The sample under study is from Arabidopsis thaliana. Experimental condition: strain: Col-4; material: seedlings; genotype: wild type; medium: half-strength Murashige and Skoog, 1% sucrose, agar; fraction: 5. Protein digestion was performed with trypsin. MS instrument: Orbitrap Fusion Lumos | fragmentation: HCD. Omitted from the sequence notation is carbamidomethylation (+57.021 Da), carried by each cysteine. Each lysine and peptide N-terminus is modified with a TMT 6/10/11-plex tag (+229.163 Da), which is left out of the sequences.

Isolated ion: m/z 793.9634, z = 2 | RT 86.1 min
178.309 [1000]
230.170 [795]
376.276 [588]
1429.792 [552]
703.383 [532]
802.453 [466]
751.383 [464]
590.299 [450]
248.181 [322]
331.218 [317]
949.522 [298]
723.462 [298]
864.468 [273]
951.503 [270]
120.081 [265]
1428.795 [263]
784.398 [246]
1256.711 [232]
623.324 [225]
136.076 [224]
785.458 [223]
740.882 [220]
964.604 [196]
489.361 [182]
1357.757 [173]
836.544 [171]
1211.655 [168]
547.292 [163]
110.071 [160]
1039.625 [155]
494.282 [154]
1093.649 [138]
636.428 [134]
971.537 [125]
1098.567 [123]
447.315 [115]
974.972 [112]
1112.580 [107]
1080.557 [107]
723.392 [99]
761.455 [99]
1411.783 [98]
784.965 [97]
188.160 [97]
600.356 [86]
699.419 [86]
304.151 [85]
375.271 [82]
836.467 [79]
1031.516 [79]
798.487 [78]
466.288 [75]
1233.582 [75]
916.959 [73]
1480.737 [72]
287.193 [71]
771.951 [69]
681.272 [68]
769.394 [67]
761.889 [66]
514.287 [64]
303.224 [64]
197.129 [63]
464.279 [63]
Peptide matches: {"TYEQLSFLK": "high, 99%"}
PTMs: only the fixed ones; Molecular formula: C69[13C]8H121N13[15N]2O20; Monoisotopic mass: 1585.9121 Da; Mass error: +0.1 ppm; Share of listed intensity explained: 46%; Bonds covered: 8 of 8; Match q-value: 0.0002; Order not fixed by the main ion series: none
Labelled peaks:
| m/z | ion |
|---|---|
| 120.081 | imm F |
| 136.076 | imm Y |
| 230.170 | whole tag |
| 303.224 | a1 |
| 331.218 | b1 |
| 376.276 | y1 |
| 466.288 | a2 |
| 489.361 | y2 |
| 494.282 | b2 |
| 623.324 | b3 |
| 636.428 | y3 |
| 723.392 | a4 |
| 723.462 | y4 |
| 751.383 | b4 |
| 784.965 | p-H2O²⁺ |
| 785.458 | p-NH3²⁺ |
| 836.467 | a5 |
| 836.544 | y5 |
| 864.468 | b5 |
| 951.503 | b6 |
| 964.604 | y6 |
| 1080.557 | b7-H2O |
| 1093.649 | y7 |
| 1098.567 | b7 |
| 1211.655 | b8 |
| 1256.711 | y8 |